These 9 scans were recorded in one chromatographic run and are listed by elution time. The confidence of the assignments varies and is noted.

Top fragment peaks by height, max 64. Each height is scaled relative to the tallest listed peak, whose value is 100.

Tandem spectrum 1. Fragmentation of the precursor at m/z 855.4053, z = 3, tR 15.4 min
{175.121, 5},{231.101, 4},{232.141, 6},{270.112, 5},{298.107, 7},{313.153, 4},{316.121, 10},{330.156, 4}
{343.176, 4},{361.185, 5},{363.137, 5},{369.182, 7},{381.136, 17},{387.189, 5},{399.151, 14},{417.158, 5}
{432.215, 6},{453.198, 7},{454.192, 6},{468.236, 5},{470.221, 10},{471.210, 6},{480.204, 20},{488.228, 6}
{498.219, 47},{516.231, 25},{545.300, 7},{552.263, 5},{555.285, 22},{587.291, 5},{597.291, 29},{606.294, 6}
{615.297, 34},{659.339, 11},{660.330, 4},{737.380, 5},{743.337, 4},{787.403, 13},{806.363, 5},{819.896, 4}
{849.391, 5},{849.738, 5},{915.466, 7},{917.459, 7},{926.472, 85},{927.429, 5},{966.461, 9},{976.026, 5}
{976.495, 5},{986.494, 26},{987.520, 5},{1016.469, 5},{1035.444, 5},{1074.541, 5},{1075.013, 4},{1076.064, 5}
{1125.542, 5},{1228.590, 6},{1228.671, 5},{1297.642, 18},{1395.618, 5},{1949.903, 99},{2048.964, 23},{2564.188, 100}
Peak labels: 175.12 -> y1 +R; 232.14 -> y2 +G; 361.19 -> y3 +E; 432.22 -> y4 +A; 545.30 -> y5 +L; 659.34 -> y6 +N; 787.40 -> y7 +Q; 915.47 -> y8 +Q; 986.49 -> y9 +A; 1395.62 -> y12 +S(+79.97)LE; 1949.90 -> y19; 2048.96 -> y20 +V; 1074.54 -> y21 2+ +V; 417.16 -> b4; 516.23 -> b5 +V; 615.30 -> b6 +V; 927.43 -> b10; 343.18 -> y3-H2O; 606.29 -> y11-NH3 2+; 1297.64 -> y12-H3PO4; 926.47 -> y19-H3PO4 2+; 1016.47 -> y20-NH3 2+; 1076.06 -> y22-H3PO4 2+; 298.11 -> b3-H2O; 399.15 -> b4-H2O; 498.22 -> b5-H2O; 597.29 -> b6-H2O; 966.46 -> b11-H2O; 849.39 -> parent-H2O 3+; 849.74 -> parent-NH3 3+; 2564.19 -> parent; 387.19 -> internal GETV
Suggested sequence: EGETVVPGGTGGKS(+79.97)LEAQQNLAEGR [almost certain]
Modified residues: phosphorylation on S14; Chemical formula: C102H171N32O43P; Measured neutral mass: 2563.194 Da

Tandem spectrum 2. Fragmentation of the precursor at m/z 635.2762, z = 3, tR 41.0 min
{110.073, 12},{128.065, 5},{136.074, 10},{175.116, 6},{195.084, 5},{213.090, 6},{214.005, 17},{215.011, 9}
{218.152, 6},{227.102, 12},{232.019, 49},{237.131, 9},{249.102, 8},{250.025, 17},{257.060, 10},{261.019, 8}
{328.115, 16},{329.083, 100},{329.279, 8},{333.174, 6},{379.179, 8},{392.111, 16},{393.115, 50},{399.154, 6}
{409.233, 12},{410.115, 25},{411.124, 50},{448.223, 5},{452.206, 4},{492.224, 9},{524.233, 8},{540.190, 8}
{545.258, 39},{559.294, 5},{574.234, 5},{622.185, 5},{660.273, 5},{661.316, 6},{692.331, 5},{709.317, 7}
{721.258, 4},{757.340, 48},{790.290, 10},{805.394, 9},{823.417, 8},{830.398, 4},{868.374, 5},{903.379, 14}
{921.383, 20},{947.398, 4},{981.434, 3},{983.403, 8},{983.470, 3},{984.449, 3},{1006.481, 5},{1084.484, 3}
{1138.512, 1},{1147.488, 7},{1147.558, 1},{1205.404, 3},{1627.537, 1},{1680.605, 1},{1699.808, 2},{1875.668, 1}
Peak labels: 218.15 -> y2 +AK; 333.17 -> y3 +D; 545.26 -> y5 +PD; 660.27 -> y6 +D; 757.34 -> y7 +P; 379.18 -> y7 2+; 492.22 -> y9 2+ +PE; 921.38 -> b8; 1147.49 -> b10 +PE; 868.37 -> y8-H2O; 524.23 -> b5-H3PO4; 790.29 -> b7-H2O; 823.42 -> b8-H3PO4; 903.38 -> b8-H2O; 328.12 -> internal DPD; 399.15 -> internal PDDA; 110.07 -> imm(H)
Suggested sequence: M(+15.99)GS(+79.97)LHVSIPEPDPDDAK [more likely than not]; else M(+15.99)GSLHVS(+79.97)IPEPDPDDAK [less likely]
The doubt is over which residue is modified.
Measured neutral mass: 1902.807 Da

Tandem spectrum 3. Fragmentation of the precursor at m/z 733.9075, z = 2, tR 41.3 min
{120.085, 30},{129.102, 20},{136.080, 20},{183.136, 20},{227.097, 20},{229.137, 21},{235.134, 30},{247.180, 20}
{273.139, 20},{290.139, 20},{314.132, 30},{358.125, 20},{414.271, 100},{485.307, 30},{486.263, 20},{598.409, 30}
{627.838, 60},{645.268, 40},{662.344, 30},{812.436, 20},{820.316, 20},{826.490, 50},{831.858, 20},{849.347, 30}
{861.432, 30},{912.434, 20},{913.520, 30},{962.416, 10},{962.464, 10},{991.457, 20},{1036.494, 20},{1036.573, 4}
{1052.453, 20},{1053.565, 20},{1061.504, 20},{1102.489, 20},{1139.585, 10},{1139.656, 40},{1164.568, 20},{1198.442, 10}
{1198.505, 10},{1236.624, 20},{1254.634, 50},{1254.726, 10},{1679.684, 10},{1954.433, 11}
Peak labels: 414.27 -> y4; 485.31 -> y5 +A; 826.49 -> y8 +EVL; 913.52 -> y9 +S; 1254.63 -> y12 +DPE; 627.84 -> y12 2+; 1053.57 -> b10; 129.10 -> y1-H2O; 1236.62 -> y12-H2O; 314.13 -> internal PES
Suggested sequence: IVDPESEVLAPAVK [highly likely]
Modified residues: none; Chemical formula: C66H111N15O22; Measured neutral mass: 1465.800 Da

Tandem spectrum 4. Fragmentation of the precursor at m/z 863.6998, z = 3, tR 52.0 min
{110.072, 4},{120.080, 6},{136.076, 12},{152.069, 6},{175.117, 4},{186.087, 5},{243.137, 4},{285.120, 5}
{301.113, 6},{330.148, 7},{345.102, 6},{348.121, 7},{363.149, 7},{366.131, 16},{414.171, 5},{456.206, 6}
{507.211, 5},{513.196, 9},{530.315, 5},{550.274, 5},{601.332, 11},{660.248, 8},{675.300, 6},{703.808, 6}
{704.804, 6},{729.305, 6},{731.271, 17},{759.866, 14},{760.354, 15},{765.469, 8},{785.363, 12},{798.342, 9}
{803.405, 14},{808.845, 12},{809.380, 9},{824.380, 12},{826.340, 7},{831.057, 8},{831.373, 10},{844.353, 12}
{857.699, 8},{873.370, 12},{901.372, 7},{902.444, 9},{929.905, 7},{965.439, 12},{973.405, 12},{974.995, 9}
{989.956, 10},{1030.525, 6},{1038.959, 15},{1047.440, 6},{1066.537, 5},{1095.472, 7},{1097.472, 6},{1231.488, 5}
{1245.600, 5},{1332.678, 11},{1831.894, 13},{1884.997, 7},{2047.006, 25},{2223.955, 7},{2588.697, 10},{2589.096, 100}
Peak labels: 901.37 -> y8; 808.85 -> y17 2+; 873.37 -> y18 2+ +E; 929.91 -> y19 2+ +I; 965.44 -> y20 2+ +A; 1038.96 -> y21 2+ +M(+15.99); 2223.96 -> y22 +F; 366.13 -> b3 +DSY; 513.20 -> b4 +F; 731.27 -> b6 +M(+15.99)A; 844.35 -> b7 +I; 973.41 -> b8 +E; 530.32 -> y5-H3PO4; 601.33 -> y6-H3PO4; 803.41 -> y8-H3PO4; 1030.53 -> y11-H3PO4; 1245.60 -> y14-H3PO4; 759.87 -> y17-H3PO4 2+; 824.38 -> y18-H3PO4 2+; 1831.89 -> y20-H3PO4; 989.96 -> y21-H3PO4 2+; 348.12 -> b3-H2O; 826.34 -> b7-H2O; 857.70 -> parent-H2O 3+; 120.08 -> imm(F); 136.08 -> imm(Y)
Suggested sequence: DSYFM(+15.99)AIEGESGGTGAVSDATGS(+79.97)RK [about even]; else DSYFM(+15.99)AIEGESGGTGAVSDAT(+79.97)GSRK [less likely]; else DSYFM(+15.99)AIEGESGGTGAVS(+79.97)DATGSRK [less likely]
The doubt is over which residue is modified.
Measured neutral mass: 2588.078 Da

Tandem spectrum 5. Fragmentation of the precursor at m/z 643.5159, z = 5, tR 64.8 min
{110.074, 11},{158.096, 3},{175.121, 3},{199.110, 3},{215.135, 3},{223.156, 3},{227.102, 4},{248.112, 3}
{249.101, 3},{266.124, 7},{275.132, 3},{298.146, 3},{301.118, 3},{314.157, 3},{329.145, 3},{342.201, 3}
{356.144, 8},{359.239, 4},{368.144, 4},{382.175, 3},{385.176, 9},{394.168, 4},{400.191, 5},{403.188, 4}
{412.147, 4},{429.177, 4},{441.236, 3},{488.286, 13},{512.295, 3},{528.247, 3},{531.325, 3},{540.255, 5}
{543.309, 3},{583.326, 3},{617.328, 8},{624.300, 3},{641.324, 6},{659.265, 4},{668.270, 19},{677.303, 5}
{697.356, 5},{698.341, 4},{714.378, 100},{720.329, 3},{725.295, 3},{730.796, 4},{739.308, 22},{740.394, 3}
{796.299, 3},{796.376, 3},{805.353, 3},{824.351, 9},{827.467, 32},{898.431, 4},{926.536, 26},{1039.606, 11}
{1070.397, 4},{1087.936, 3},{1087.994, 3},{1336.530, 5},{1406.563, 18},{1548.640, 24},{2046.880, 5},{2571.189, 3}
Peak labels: 175.12 -> y1 +R; 359.24 -> y3 +LA; 488.29 -> y4 +E; 617.33 -> y5 +E; 714.38 -> y6 +P; 827.47 -> y7 +L; 926.54 -> y8 +V; 1039.61 -> y9 +L; 266.12 -> b2 +HQ; 403.19 -> b3 +H; 677.30 -> b5 +HH; 805.35 -> b6 +Q; 668.27 -> b12 2+; 1406.56 -> b13 +A; 739.31 -> b14 2+ +A; 1548.64 -> b15 +A; 824.35 -> b16 2+ +V; 2046.88 -> b20; 796.38 -> b23 3+ +QLV; 697.36 -> y6-NH3; 248.11 -> b2-H2O; 249.10 -> b2-NH3; 385.18 -> b3-H2O; 659.27 -> b12-H2O 2+; 730.80 -> b14-NH3 2+; 199.11 -> internal PE-CO; 227.10 -> internal PE; 301.12 -> internal QGD; 329.15 -> internal VDN; 356.14 -> internal PEE; 429.18 -> internal DNAQ; 110.07 -> imm(H)
Suggested sequence: HQHHHQGDGEGDAAAVVDNAQLVLPEELAR [almost certain]
Modified residues: none; Chemical formula: C135H209N45O47; Measured neutral mass: 3212.543 Da

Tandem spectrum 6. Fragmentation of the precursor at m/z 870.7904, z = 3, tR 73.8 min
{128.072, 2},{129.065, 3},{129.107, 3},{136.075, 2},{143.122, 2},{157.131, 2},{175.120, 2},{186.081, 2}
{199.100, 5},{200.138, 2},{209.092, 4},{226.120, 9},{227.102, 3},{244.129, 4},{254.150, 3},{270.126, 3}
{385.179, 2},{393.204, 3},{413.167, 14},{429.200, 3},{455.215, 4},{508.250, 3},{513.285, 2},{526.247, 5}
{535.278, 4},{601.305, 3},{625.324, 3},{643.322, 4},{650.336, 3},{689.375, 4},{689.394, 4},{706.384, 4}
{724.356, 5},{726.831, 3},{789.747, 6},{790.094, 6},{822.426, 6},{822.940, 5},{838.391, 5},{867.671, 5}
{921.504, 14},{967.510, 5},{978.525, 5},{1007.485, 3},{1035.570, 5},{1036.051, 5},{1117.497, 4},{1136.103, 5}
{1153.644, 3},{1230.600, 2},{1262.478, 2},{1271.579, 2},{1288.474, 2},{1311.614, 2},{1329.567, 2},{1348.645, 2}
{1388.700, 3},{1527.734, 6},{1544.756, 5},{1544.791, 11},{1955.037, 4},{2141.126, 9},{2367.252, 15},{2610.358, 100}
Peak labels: 175.12 -> y1 +R; 689.38 -> y5; 1348.65 -> y12; 724.36 -> y13 2+ +V; 1544.79 -> y14 +P; 822.43 -> y15 2+ +V; 921.50 -> y17 2+ +VV; 1955.04 -> y18 +I; 1035.57 -> y19 2+ +D; 2141.13 -> y20 +A; 2367.25 -> y22 +PE; 789.75 -> y22 3+; 244.13 -> b2 +DK; 967.51 -> b9; 1527.73 -> y14-NH3; 226.12 -> b2-H2O; 227.10 -> b2-NH3; 2610.36 -> parent; 254.15 -> internal PVG; 413.17 -> internal PEAD; 429.20 -> internal EADI; 526.25 -> internal PEADI
Suggested sequence: DKPEADIVVVPVGSAVTEDFRPNR [highly likely]
Modified residues: none; Chemical formula: C114H184N32O38; Measured neutral mass: 2609.349 Da

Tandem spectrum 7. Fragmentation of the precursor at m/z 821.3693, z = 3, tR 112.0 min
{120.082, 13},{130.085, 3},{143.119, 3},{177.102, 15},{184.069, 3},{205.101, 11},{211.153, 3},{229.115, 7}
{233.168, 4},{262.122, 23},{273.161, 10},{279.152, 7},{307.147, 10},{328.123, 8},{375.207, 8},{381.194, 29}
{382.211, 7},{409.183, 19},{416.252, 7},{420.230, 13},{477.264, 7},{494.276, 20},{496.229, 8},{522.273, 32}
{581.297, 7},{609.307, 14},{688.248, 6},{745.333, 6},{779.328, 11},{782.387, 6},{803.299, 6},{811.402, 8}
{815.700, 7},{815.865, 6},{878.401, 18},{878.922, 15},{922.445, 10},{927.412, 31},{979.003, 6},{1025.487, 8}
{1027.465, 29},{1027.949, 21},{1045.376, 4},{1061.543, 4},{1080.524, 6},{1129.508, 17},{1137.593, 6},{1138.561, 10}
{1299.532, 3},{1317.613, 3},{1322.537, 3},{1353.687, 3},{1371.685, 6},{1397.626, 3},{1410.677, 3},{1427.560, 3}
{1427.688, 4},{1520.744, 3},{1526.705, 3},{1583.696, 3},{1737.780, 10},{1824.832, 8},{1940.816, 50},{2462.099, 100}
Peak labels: 878.40 -> y7; 1025.49 -> y8 +F; 1138.56 -> y9 +L; 1526.71 -> y13; 927.41 -> y16 2+ +PDD; 1940.82 -> y17 +S; 1027.47 -> y18 2+ +I; 1129.51 -> y20 2+ +GF; 205.10 -> b2 +GF; 262.12 -> b3 +G; 409.18 -> b4 +F; 522.27 -> b5 +I; 609.31 -> b6 +S; 130.09 -> y1-NH3; 416.25 -> y4-H3PO4; 1371.69 -> y12-H3PO4; 1080.52 -> y20-H3PO4 2+; 177.10 -> a2; 381.19 -> a4; 494.28 -> a5; 815.70 -> parent-NH3 3+; 2462.10 -> parent; 120.08 -> imm(F)
Suggested sequence: GFGFISPDDGSEDLFVHQS(+79.97)SIK [about even]; else GFGFISPDDGSEDLFVHQSS(+79.97)IK [about even]
The doubt is over which residue is modified.
Measured neutral mass: 2461.086 Da

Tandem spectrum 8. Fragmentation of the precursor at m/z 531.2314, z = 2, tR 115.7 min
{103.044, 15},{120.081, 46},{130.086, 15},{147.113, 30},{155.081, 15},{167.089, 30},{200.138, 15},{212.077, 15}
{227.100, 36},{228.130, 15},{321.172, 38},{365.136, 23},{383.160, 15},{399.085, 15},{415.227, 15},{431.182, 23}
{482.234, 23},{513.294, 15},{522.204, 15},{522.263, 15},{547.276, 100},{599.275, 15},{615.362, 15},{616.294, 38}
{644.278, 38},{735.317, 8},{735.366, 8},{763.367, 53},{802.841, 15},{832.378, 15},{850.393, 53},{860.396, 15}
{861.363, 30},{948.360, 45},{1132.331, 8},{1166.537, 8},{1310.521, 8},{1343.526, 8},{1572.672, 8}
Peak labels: 147.11 -> y1 +K; 321.17 -> y3 +SS; 547.28 -> y5 +PE; 431.18 -> y7 2+ +FS(+79.97); 948.36 -> y8 +S; 130.09 -> y1-NH3; 616.29 -> y6-H3PO4; 763.37 -> y7-H3PO4; 850.39 -> y8-H3PO4; 482.23 -> parent-H3PO4 2+; 120.08 -> imm(F)
Suggested sequence: LSFS(+79.97)PESSK [highly likely]
Modified residues: phosphorylation on S4; Chemical formula: C43H69N10O19P; Measured neutral mass: 1060.448 Da

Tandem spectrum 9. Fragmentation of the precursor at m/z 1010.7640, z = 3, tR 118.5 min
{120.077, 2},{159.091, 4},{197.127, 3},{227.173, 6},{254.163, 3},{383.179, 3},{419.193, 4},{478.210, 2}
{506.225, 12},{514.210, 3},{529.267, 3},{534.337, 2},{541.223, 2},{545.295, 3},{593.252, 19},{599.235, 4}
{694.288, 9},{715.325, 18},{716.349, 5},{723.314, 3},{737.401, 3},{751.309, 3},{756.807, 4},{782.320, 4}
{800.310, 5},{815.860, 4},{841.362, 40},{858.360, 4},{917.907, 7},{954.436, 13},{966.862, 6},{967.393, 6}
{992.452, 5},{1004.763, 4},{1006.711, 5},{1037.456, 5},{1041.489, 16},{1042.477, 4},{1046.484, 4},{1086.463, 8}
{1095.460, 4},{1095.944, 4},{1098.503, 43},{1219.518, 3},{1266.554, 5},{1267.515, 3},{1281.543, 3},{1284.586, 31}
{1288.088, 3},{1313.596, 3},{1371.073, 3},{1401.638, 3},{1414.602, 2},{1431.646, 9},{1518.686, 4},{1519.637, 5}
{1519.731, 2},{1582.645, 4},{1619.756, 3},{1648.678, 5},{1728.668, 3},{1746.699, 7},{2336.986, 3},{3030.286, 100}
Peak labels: 419.19 -> y3 +EDR; 506.23 -> y4 +S; 593.25 -> y5 +S; 694.29 -> y6 +T; 841.36 -> y7 +F; 954.44 -> y8 +I; 1041.49 -> y9 +S; 1098.50 -> y10 +G; 1284.59 -> y11 +W; 1431.65 -> y12 +F; 1518.69 -> y13 +S; 1619.76 -> y14 +T; 715.33 -> b7; 1267.52 -> b13; 756.81 -> b16 2+ +GST; 800.31 -> b17 2+ +S; 1746.70 -> b18 +F; 1095.46 -> b22 2+; 2336.99 -> b23 +F; 1219.52 -> b24 2+ +T; 1371.07 -> b27 2+ +SSE; 1266.55 -> y11-H2O; 541.22 -> b6-H2O; 1313.60 -> b15-H3PO4; 1414.60 -> b16-H3PO4; 1728.67 -> b18-H2O; 917.91 -> b19-H3PO4 2+; 1046.48 -> b22-H3PO4 2+; 1086.46 -> b22-H2O 2+; 1004.76 -> parent-H2O 3+; 3030.29 -> parent; 254.16 -> internal RP; 478.21 -> internal SFWG; 159.09 -> imm(W)
Suggested sequence: SAAEAERPGS(+79.97)SGSGSTSFWGSIFTSSEDR [less likely]; else SAAEAERPGSS(+79.97)GSGSTSFWGSIFTSSEDR [less likely]; else S(+79.97)AAEAERPGSSGSGSTSFWGSIFTSSEDR [less likely]; else SAAEAERPGSSGS(+79.97)GSTSFWGSIFTSSEDR [less likely]
The doubt is over which residue is modified.
Measured neutral mass: 3029.270 Da

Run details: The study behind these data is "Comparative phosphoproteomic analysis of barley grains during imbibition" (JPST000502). Sample conditions: organism: Hordeum vulgare; strain: Golden Promise; material: embryo; extract: phosphopeptide enrichment (HAMMOC, titania). The digesting enzyme was trypsin. MS instrument: TripleTOF 5600.